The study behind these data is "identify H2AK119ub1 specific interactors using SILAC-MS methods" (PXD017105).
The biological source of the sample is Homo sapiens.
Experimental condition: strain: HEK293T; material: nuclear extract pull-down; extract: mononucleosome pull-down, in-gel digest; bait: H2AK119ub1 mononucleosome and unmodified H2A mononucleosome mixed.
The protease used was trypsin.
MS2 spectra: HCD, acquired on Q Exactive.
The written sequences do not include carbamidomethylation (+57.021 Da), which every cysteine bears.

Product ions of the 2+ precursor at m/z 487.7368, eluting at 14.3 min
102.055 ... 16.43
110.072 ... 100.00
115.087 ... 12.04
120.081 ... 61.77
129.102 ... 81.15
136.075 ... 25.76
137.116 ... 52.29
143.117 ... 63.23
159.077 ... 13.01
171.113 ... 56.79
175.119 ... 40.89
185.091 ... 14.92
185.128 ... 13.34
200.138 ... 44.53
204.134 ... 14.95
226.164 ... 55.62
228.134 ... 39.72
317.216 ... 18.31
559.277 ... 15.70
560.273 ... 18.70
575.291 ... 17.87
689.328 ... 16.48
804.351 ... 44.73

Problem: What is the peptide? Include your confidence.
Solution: VADNSFDAK[Label:13C(6)15N(2)]
Assignment confidence: 0.99

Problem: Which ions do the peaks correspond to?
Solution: 120.08 imm. F, 137.12 y1-H2O+, 143.12 a2+, 171.11 b2+, 226.16 y2+, 575.29 y5+, 689.33 y6+, 804.35 y7+

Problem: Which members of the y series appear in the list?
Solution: y2, y5, y6 and y7.

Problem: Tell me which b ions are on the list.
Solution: b2.